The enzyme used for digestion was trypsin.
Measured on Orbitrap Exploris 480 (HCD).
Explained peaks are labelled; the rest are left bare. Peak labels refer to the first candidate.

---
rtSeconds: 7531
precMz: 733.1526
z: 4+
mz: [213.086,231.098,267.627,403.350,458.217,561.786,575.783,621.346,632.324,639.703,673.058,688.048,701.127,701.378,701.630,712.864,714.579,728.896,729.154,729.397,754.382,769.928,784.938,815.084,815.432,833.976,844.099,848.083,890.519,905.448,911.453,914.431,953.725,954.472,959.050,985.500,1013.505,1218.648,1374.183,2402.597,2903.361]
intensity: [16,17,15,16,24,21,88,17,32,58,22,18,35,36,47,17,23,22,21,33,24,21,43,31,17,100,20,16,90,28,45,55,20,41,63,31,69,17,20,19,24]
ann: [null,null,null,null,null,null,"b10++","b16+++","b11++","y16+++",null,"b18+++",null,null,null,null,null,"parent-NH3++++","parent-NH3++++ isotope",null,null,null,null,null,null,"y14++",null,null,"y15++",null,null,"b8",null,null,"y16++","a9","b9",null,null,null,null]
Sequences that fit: {"NERSALNEVHLVVMRLLSVFMSRTK": 0.90}
Mods: none
Molecular formula: C127H217N39O36S2
Mass error: +0.8 ppm
Bonds covered: 6 of 24
Order not shown by the fragments: N1-E8, V12-L16, L17-S18, V19-K25